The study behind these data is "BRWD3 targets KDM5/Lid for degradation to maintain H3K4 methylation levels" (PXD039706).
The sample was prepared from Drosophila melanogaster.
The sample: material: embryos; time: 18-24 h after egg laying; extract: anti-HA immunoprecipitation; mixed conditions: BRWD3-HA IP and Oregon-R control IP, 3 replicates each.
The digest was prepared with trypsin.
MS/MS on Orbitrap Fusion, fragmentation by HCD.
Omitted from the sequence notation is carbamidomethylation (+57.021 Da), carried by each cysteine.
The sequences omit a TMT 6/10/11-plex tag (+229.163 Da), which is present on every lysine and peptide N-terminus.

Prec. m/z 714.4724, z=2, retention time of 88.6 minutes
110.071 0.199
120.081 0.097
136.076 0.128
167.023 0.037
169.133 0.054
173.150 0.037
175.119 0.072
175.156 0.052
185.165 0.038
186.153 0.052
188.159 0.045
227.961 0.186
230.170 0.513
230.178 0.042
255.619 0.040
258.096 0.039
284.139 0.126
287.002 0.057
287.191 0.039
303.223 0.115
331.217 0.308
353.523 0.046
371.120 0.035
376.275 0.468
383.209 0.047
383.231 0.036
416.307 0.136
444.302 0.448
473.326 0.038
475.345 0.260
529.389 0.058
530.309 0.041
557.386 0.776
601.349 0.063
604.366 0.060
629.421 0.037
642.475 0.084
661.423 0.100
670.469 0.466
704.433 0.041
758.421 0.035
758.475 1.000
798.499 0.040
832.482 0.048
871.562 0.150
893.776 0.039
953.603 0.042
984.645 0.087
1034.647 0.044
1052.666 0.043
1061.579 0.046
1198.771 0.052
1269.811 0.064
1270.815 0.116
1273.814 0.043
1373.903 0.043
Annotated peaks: 376.275 [y1] | 475.345 [y2] | 661.423 [y3] | 758.475 [y4] | 871.562 [y5] | 984.645 [y6] | 331.217 [b1] | 444.302 [b2] | 557.386 [b3] | 670.469 [b4] | 953.603 [b6] | 1052.666 [b7] | 303.223 [a1] | 416.307 [a2] | 529.389 [a3] | 642.475 [a4] | 284.139 [int PW] | 383.209 [int PWV] | 230.170 [tag ion]
Suggested sequence: TILLPWVK [secure]
Modifications: only the fixed ones | Theoretical neutral mass: 1426.9318 Da | Precursor error: -1.1 ppm | Bond coverage: 7 of 7 | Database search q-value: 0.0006 | Stretches of unproven order: none